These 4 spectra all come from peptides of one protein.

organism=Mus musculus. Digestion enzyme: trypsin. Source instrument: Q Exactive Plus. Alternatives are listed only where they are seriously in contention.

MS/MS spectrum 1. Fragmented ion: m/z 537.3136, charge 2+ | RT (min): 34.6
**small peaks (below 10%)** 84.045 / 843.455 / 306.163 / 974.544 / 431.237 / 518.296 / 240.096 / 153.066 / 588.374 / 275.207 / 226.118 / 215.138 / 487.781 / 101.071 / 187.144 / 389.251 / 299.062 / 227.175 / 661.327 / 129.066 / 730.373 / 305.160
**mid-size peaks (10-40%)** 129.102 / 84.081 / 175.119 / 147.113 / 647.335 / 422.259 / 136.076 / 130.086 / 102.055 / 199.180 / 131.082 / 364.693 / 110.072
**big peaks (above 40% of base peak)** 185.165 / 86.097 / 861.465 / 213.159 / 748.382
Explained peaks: 84.045 (immonium E-H2O) | 84.081 (immonium K-NH3) | 86.097 (immonium L/I) | 102.055 (immonium E) | 129.102 (y1-H2O) | 130.086 (y1-NH3) | 147.113 (y1) | 185.165 (a2) | 187.144 (internal-LT-CO) | 199.180 (internal-LL-CO) | 213.159 (b2) | 215.138 (internal-LT) | 227.175 (internal-LL) | 275.207 (y2) | 389.251 (y3) | 431.237 (y7(2+)) | 487.781 (y8(2+)) | 518.296 (y4) | 647.335 (y5) | 730.373 (y6-H2O) | 748.382 (y6) | 843.455 (y7-H2O) | 861.465 (y7) | 974.544 (y8)
Likeliest peptide: VLLTEENKK - confident

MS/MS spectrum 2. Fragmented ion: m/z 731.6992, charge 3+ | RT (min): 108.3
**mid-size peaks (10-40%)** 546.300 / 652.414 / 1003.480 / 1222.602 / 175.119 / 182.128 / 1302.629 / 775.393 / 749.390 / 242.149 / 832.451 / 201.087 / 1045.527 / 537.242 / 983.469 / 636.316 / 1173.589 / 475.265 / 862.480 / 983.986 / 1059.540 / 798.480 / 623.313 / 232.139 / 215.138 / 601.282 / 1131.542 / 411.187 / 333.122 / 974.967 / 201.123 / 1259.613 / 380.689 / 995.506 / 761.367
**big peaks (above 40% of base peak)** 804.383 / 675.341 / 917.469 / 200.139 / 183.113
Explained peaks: 175.119 (y1) | 200.139 (a2) | 201.087 (internal-AE) | 242.149 (internal-QL) | 380.689 (b7-H2O(2+)) | 411.187 (b4-NH3) | 475.265 (y4) | 546.300 (y5) | 623.313 (b6-H2O) | 675.341 (y6) | 804.383 (y7) | 917.469 (y8) | 974.967 (y17-NH3(2+)) | 1003.480 (b9-NH3) | 1045.527 (y9) | 1131.542 (b10-NH3) | 1173.589 (y10) | 1302.629 (y11)
Likeliest peptide: QVAEVNHLEQQLEEANSVR - confident

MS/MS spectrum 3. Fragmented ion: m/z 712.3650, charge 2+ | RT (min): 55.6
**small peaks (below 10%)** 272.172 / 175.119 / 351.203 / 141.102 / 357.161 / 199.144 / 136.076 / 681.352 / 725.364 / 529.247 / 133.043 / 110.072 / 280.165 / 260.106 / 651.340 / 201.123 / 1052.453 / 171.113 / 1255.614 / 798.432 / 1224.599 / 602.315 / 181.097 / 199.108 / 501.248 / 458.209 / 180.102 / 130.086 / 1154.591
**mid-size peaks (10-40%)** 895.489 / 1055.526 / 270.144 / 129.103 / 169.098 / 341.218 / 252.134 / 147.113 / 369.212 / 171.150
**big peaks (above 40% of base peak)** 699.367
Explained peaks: 129.103 (y1-H2O) | 130.086 (y1-NH3) | 133.043 (immonium C(cam)) | 141.102 (a2) | 147.113 (y1) | 169.098 (b2) | 171.113 (internal-PT-CO) | 181.097 (internal-PT-H2O) | 199.108 (internal-PT) | 201.123 (internal-TV) | 252.134 (b3-H2O) | 260.106 (internal-VC[Carbamidomethyl]) | 270.144 (b3) | 341.218 (a4) | 351.203 (b4-H2O) | 357.161 (internal-VC[Carbamidomethyl]P) | 369.212 (b4) | 458.209 (internal-PTVC[Carbamidomethyl]) | 501.248 (a5) | 529.247 (b5) | 602.315 (y5) | 681.352 (y6-H2O) | 699.367 (y6) | 725.364 (b7) | 798.432 (y7) | 895.489 (y8) | 1055.526 (y9) | 1154.591 (y10) | 1255.614 (y11)
Likeliest peptide: APTVC[Carbamidomethyl]PVPPEQTK - confident

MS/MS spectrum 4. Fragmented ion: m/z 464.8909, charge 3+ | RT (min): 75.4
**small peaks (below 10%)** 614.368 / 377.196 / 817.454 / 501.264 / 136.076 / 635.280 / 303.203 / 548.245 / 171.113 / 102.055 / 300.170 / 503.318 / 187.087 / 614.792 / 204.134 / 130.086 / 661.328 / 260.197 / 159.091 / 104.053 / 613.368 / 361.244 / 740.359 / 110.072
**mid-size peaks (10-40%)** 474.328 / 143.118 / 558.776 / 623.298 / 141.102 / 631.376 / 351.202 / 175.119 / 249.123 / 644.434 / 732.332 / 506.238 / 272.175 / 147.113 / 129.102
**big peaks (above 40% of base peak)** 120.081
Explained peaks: 102.055 (immonium E) | 104.053 (immonium M) | 120.081 (immonium F) | 175.119 (y1) | 249.123 (a2) | 377.196 (y3) | 501.264 (y8(2+)) | 506.238 (y4) | 548.245 (b4) | 558.776 (y9(2+)) | 623.298 (y10(2+)) | 635.280 (y5) | 661.328 (b5) | 732.332 (y6)
Likeliest peptide: FEDRLPEEMAR - confident
Looks chimeric with: LWQTVVGK/2 at m/z 465.78, with 147.113 (y1) | 204.134 (y2) | 300.170 (b2) | 303.203 (y3) | 503.318 (y5) | 631.376 (y6) | 817.454 (y7)

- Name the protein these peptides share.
  Serine/threonine-protein kinase MRCK alpha (Cdc42bpa, Q3UU96).